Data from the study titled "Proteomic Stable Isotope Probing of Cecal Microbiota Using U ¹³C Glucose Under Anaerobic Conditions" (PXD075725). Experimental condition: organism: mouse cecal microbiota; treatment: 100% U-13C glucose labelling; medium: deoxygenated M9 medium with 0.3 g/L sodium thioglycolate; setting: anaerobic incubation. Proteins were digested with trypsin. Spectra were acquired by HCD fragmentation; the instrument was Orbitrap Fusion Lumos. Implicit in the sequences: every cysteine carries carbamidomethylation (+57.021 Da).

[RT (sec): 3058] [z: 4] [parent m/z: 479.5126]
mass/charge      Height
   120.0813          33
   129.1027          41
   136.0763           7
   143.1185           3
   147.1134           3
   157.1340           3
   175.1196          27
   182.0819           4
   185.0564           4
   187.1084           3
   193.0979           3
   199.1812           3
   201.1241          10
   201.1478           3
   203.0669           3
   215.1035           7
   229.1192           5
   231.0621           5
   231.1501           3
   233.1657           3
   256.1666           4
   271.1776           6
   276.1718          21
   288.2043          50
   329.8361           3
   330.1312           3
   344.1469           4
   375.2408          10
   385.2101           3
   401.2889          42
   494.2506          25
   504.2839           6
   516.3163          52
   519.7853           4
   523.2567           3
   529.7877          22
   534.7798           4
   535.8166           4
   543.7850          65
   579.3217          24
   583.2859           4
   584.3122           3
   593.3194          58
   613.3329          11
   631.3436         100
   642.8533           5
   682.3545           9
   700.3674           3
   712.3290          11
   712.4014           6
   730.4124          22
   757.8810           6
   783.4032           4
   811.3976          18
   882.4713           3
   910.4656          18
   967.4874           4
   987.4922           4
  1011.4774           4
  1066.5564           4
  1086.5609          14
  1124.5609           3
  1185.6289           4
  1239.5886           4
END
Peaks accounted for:
m/z 175.1196: y1 +R
m/z 288.2043: y2 +I
m/z 401.2889: y3 +L
m/z 201.1478: y3 2+
m/z 516.3163: y4 +D
m/z 631.3436: y5 +D
m/z 730.4124: y6 +V
m/z 276.1718: b2 +FK
m/z 375.2408: b3 +V
m/z 504.2839: b4 +E
m/z 987.4922: b8
m/z 494.2506: b8 2+
m/z 329.8361: b8 3+
m/z 1086.5609: b9 +V
m/z 543.7850: b9 2+
m/z 1185.6289: b10 +V
m/z 593.3194: b10 2+
m/z 642.8533: b11 2+ +V
m/z 700.3674: b12 2+ +D
m/z 757.8810: b13 2+ +D
m/z 271.1776: y2-NH3
m/z 613.3329: y5-H2O
m/z 712.4014: y6-H2O
m/z 584.3122: b5-NH3
m/z 534.7798: b9-H2O 2+
m/z 187.1084: int(DV-CO)
m/z 201.1241: int(VE-CO)
m/z 203.0669: int(DD-CO)
m/z 215.1035: int(DV)
m/z 229.1192: int(VE)
m/z 231.0621: int(DD)
m/z 330.1312: int(VDD)
m/z 344.1469: int(DDL)
m/z 583.2859: int(PDRDV)
m/z 682.3545: int(PDRDVV)
m/z 120.0813: imm. F
Peptide: FKVEPDRDVVVDDLIR [0.98]
Elemental formula: C85H139N23O27; Calculated mass: 1914.0211 Da; Intensity explained: 75%; Cleavages seen: 11 of 15; Neutral mass: 1914.021 Da; Order taken from the database: F1-K2, P5-D8